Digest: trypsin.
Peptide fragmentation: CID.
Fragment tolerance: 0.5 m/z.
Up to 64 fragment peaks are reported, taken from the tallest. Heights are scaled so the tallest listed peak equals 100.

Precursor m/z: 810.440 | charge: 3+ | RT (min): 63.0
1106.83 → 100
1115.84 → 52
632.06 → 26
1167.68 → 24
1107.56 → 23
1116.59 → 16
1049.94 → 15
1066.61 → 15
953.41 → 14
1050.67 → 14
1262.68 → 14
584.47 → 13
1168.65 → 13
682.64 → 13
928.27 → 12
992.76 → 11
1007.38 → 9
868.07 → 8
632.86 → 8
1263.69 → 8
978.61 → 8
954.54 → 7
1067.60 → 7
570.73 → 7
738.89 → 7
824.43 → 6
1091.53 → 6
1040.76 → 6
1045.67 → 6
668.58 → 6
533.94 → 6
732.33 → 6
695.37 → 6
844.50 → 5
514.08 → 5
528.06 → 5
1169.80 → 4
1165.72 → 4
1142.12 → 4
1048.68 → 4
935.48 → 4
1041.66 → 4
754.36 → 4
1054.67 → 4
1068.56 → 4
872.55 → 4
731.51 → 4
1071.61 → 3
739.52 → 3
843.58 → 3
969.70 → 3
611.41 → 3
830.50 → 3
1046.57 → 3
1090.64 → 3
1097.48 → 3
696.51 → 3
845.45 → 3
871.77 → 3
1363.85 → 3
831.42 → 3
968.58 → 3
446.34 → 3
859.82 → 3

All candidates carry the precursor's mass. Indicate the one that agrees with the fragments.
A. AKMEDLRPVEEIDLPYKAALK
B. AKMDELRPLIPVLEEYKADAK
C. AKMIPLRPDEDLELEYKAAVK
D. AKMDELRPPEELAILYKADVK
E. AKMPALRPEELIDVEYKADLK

Candidate B, AKMDELRPLIPVLEEYKADAK. b and y ions matched in the spectrum: 9 for A, 27 for B, 4 for C, 14 for D and 7 for E.

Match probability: 99%
Fragment annotation: 695.37 y6 | 824.43 y7 | 953.41 y8 | 1066.61 y9 | 1165.72 y10 | 1262.68 y11 | 632.06 y11^2+ | 871.77 y15^2+ | 928.27 y16^2+ | 992.76 y17^2+ | 1049.94 y18^2+ | 1115.84 y19^2+ | 446.34 b4 | 844.50 b7 | 1054.67 b9 | 1167.68 b10 | 584.47 b10^2+ | 1363.85 b12 | 682.64 b12^2+ | 868.07 b15^2+ | 1106.83 b19^2+ | 1142.12 b20^2+ | 935.48 y8-H2O | 696.51 y6 iso1 | 845.45 b7 iso1 | 954.54 y8 iso1 | 1067.60 y9 iso1 | 1168.65 b10 iso1 | 1263.69 y11 iso1